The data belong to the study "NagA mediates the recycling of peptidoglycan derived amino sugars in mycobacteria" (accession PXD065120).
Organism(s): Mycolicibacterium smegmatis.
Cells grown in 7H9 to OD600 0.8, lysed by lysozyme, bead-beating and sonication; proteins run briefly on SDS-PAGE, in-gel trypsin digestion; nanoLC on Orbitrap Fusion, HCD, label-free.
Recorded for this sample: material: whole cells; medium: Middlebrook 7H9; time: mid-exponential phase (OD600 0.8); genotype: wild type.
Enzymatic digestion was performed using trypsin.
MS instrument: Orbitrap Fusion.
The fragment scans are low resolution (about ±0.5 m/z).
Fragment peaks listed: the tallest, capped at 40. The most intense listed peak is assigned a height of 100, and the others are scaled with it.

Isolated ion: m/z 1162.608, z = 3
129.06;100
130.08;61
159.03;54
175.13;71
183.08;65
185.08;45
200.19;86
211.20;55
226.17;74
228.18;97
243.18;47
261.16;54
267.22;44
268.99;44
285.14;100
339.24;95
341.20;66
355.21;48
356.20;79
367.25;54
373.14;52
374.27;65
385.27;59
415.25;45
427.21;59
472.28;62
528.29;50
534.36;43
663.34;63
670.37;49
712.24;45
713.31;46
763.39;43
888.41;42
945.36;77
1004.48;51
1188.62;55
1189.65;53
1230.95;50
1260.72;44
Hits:
  QVGVPYILVALNKSDAVDDEELIELVEMEVR, good, 90%
Cleavages seen: 7 of 30 | Protein match: Elongation factor Tu (tuf, A0QS98) | Taxon: Mycolicibacterium smegmatis | Precursor neutral mass: 3484.802 Da
Assignments: 175.13 y1, 200.19 a2, 228.18 b2, 285.14 b3, 534.36 y4, 663.34 y5, 945.36 y16^2, 1004.48 y8